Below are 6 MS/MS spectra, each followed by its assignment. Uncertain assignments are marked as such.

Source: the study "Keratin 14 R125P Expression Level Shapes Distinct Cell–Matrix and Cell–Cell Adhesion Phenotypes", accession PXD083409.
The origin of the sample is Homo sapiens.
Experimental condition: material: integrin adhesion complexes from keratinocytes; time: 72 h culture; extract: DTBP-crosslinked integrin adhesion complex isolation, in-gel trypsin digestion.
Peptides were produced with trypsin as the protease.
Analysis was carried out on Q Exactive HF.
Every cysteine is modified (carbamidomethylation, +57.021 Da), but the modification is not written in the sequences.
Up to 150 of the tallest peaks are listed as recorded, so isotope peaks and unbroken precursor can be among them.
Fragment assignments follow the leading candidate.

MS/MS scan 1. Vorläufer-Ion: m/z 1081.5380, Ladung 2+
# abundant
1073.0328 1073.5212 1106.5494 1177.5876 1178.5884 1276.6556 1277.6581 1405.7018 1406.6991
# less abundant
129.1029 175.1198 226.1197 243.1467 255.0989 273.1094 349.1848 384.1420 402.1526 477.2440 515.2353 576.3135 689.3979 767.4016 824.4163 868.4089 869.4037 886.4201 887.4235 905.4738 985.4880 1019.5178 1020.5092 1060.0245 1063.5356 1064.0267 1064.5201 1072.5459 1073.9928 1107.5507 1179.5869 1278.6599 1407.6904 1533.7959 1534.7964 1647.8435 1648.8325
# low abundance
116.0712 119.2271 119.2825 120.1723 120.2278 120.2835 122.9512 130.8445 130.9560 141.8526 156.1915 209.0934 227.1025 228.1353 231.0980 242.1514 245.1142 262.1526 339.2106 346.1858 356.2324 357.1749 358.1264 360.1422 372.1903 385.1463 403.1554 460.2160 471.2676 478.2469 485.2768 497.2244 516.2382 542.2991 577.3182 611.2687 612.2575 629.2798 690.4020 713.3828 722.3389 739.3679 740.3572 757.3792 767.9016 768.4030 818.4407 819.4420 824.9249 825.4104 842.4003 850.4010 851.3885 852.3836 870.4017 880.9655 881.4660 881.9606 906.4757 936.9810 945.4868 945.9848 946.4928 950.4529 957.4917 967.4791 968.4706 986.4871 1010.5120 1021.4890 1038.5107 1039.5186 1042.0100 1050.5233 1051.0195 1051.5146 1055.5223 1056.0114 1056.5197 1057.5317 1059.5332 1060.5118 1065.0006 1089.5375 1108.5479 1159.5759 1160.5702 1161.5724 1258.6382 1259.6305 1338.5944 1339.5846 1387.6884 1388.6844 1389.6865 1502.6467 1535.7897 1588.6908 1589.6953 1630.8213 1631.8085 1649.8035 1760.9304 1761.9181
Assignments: nothing assigned
Best candidate: unidentified

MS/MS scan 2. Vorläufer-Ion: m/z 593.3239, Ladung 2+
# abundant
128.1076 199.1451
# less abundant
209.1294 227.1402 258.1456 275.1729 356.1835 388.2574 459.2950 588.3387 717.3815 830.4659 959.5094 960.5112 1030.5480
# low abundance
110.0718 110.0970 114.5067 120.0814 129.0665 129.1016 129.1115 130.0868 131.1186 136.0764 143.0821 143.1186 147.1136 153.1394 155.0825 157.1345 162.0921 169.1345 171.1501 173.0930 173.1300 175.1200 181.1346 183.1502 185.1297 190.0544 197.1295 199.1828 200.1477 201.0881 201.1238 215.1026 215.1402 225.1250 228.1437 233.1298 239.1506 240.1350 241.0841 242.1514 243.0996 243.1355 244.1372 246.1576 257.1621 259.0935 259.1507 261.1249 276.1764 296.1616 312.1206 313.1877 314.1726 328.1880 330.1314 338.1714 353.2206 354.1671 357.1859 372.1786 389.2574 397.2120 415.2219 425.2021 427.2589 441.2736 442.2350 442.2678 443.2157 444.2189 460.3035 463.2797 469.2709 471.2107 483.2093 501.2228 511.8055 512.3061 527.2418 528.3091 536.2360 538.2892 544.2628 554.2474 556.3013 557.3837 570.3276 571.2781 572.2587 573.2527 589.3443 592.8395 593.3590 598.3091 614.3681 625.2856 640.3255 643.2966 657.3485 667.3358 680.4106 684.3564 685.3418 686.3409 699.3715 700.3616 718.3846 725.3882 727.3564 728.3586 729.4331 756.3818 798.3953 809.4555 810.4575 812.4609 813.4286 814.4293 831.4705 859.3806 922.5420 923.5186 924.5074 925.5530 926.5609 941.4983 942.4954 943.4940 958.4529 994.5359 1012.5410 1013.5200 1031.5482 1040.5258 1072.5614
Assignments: nothing assigned
Best candidate: unknown

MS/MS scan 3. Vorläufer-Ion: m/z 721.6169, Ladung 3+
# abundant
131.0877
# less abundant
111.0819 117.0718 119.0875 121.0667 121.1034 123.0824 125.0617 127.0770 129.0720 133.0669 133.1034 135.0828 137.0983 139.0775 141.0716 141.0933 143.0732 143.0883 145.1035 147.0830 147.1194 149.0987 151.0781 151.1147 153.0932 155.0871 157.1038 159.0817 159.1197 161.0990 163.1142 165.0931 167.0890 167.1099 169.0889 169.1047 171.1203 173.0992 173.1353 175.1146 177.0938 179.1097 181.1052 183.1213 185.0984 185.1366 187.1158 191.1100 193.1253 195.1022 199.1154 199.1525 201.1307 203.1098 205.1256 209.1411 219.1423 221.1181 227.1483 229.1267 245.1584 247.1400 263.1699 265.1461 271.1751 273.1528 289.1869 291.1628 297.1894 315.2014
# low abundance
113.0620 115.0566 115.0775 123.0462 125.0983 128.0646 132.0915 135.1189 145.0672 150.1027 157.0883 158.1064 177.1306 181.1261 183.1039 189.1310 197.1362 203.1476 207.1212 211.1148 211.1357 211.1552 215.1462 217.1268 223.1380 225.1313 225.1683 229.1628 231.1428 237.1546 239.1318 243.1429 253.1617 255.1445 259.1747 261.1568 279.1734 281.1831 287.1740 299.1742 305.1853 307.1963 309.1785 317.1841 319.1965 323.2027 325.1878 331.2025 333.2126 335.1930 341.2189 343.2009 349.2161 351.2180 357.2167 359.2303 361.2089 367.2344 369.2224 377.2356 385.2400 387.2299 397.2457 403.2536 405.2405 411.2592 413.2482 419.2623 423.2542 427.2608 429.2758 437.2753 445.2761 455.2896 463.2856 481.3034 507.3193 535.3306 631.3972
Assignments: nothing assigned
Best candidate: unassigned

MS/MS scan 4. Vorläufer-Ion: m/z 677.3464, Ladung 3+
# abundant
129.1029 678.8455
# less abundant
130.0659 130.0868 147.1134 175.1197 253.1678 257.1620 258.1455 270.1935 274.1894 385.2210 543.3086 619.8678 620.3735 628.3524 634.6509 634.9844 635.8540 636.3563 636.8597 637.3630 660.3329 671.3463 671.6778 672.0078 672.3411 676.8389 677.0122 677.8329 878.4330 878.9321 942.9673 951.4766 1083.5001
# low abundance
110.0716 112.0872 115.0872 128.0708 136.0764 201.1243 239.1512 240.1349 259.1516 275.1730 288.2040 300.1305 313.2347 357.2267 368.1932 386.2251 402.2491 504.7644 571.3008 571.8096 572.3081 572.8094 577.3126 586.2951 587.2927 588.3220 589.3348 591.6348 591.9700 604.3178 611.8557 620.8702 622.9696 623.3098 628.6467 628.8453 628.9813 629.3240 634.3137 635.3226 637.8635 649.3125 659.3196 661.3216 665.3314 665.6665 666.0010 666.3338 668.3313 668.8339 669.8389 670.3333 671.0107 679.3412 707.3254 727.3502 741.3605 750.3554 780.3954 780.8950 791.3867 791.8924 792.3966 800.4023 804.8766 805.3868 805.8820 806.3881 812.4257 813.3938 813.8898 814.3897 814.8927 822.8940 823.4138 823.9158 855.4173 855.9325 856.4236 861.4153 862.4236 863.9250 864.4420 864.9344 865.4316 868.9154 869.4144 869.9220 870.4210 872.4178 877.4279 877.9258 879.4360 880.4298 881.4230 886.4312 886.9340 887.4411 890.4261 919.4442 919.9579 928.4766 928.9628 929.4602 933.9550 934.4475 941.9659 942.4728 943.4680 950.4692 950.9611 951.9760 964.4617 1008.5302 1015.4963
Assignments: nothing assigned
Best candidate: no confident match

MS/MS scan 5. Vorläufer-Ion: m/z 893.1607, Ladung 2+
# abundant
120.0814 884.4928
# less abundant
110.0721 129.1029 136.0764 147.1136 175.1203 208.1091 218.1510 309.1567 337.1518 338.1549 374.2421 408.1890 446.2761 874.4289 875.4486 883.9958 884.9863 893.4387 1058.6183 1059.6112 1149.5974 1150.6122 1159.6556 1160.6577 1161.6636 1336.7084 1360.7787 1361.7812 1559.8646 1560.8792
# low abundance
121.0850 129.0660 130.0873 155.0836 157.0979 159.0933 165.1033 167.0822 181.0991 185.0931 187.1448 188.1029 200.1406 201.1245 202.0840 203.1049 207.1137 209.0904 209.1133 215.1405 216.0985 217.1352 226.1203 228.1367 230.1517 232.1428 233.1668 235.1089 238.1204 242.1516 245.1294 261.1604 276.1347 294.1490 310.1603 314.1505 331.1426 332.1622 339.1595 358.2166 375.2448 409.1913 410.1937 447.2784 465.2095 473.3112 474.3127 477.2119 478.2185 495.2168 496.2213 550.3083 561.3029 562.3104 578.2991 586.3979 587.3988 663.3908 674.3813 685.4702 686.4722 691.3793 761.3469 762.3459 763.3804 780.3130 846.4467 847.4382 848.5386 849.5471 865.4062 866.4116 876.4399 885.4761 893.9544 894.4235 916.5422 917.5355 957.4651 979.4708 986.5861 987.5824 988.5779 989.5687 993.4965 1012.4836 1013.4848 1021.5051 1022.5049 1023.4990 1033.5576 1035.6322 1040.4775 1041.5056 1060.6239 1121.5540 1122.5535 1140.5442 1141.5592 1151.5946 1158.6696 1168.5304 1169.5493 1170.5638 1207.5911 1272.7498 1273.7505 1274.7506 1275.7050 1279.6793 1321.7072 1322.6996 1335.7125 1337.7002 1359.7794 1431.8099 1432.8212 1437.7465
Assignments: nothing assigned
Best candidate: none found

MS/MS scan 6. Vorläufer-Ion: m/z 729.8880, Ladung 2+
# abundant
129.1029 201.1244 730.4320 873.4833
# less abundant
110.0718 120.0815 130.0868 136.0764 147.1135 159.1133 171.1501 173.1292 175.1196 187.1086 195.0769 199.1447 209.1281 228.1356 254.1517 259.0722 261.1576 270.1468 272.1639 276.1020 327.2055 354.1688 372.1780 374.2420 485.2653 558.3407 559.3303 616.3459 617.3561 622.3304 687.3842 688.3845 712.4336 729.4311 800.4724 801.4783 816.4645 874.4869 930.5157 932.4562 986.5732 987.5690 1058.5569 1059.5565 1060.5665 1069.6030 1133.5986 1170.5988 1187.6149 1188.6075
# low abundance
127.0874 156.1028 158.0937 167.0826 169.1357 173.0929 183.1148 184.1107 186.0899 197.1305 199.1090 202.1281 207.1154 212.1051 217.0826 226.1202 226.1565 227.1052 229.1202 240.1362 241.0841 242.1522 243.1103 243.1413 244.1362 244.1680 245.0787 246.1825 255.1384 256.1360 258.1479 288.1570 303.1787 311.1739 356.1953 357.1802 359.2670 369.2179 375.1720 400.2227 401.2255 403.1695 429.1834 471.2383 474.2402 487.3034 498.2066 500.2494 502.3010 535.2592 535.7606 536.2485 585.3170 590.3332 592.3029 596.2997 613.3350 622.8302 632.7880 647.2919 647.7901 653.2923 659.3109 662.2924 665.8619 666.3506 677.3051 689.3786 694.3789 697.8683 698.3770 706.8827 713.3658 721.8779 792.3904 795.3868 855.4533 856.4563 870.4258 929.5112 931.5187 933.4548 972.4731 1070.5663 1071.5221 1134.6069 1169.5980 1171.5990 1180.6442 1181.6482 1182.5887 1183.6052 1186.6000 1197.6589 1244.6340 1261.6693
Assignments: 175.12 y1 +R; 559.33 y5; 616.35 y6 +G; 873.48 y8 +RT; 1059.56 y10 +GE; 1187.61 y11 +Q; 1244.63 y12 +G; 272.16 b3 +TLG; 400.22 b4 +Q; 158.09 y1-NH3; 244.14 y2-H2O; 856.46 y8-NH3; 1169.60 y11-H2O; 1170.60 y11-NH3; 585.32 y11-H2O 2+; 197.13 b2-H2O; 254.15 b3-H2O; 244.17 a3; 243.11 int GQG; 356.20 int LGQG; 401.23 b4 M+1; 874.49 y8 M+1; 1060.57 y10 M+1; 1171.60 y11-NH3 M+1
Best candidate: TLGQGERTGLPSSR
Confidence: moderate, 65%